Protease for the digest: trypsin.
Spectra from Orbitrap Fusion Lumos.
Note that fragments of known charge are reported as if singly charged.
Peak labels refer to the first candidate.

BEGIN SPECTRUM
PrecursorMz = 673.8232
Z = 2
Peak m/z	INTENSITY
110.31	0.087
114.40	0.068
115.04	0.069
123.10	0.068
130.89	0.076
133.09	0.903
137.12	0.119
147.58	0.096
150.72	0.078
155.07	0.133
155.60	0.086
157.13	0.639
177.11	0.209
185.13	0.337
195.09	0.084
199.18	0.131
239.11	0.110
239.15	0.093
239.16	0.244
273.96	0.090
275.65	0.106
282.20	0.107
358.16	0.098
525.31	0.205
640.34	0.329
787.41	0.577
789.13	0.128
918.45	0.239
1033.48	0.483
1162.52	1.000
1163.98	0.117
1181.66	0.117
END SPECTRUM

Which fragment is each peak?
y5 525.31 | y6 +D 640.34 | y7 +F 787.41 | y8 +M 918.45 | y9 +D 1033.48 | y10 +E 1162.52 | b2 +AL 185.13 | y1-H2O 137.12 | a2 157.13 | int. LED 358.16

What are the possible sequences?
ALEDMFDALEGK[Label:13C(6)15N(2)] 0.99

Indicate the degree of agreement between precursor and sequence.
The computed m/z is 673.8230; the error is therefore +0.2 ppm.